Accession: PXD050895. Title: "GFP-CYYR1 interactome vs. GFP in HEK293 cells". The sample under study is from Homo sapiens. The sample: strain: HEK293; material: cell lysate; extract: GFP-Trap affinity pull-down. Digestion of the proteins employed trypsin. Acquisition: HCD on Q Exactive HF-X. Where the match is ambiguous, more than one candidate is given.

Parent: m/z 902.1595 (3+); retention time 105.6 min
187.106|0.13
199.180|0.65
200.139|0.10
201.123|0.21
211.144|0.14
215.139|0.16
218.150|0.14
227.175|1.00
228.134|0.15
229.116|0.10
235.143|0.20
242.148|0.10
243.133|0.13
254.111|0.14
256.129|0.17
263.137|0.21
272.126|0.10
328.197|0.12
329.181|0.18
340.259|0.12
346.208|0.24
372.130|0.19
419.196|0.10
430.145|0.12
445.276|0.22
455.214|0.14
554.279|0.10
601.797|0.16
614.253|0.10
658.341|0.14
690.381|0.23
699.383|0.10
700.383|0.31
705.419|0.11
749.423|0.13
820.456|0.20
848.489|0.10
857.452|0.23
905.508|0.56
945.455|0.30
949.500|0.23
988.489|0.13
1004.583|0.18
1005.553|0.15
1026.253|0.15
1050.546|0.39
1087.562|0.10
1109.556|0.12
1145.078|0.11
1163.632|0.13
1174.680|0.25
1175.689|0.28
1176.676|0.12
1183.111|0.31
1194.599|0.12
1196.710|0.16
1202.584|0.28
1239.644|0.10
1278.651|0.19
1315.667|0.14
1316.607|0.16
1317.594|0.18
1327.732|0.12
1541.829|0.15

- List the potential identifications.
  1. LLLPLFREVDMVDITEDFLVQAK [99%]

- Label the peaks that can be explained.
  227.18: b2
199.18: a2
1050.55: y9
1183.11: y20++
346.21: y3
949.50: y8
445.28: y4
201.12: y2-NH3
820.46: y7
1278.65: y11
329.18: y3-NH3
1196.71: b10
1541.83: b13
218.15: y2
1163.63: y10
1327.73: b11
328.20: y3-H2O
340.26: b3
705.42: y6
1239.64: y21++
200.14: y2-H2O

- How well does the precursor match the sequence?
  Expected m/z 902.1592; deviation +0.3 ppm.

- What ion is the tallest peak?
  m/z 227.175 = b2; the first 2 residues (LL), charge 1+.